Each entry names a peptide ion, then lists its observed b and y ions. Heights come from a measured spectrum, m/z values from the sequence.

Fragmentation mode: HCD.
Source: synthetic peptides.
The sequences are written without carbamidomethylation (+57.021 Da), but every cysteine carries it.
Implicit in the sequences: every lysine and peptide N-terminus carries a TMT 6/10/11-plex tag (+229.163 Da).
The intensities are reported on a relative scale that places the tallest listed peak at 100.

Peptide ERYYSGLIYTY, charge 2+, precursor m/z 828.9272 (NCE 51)
359.213/100 [b(1)],182.081/96 [y(1)],
985.494/65 [b(6)],515.314/55 [b(2)],
493.251/37 [b(6)++],928.473/29 [b(5)],
283.129/27 [y(2)],464.740/22 [b(5)++],
841.441/14 [b(4)],678.377/8 [b(3)],
1098.578/8 [b(7)],549.793/6 [b(7)++]

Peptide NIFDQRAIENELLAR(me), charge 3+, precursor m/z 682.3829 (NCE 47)
189.135/100 [y(1)],344.213/96 [b(1)],
719.393/59 [b(4)],457.297/58 [b(2)],
604.366/24 [b(3)],486.340/19 [y(4)],
663.878/19 [y(11)++],858.468/16 [y(7)],
729.425/15 [y(6)],1042.589/14 [y(9)],
715.883/13 [b(10)++],260.172/11 [y(2)],
373.256/10 [y(3)],658.862/10 [b(9)++],
780.404/10 [b(11)++],971.552/9 [y(8)],
502.280/8 [b(6)++],615.382/8 [y(5)],
847.451/7 [b(5)],721.392/4 [y(12)++],
537.798/3 [b(7)++],594.340/3 [b(8)++],
599.849/2 [y(10)++],1003.552/2 [b(6)]

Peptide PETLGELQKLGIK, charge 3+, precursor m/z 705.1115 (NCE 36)
546.381/100 [y(3)],376.276/92 [y(1)],
727.935/89 [b(9)++],659.465/65 [y(4)],
456.266/52 [b(2)],856.461/52 [b(6)],
629.437/51 [y(7)++],722.469/51 [y(9)++],
784.477/50 [b(10)++],829.534/50 [y(11)++],
812.987/43 [b(11)++],869.529/37 [b(12)++],
557.313/36 [b(3)],670.397/33 [b(4)],
779.011/31 [y(10)++],508.865/26 [y(5)++],
727.419/25 [b(5)],572.895/23 [y(6)++],
1097.604/23 [b(8)],1016.723/22 [y(5)],
489.360/18 [y(2)],894.056/17 [y(12)++],
1443.930/13 [y(9)],1144.782/9 [y(6)],
1257.866/9 [y(7)],693.958/7 [y(8)++],
1787.104/3 [y(12)],1386.908/2 [y(8)],
1454.862/2 [b(9)]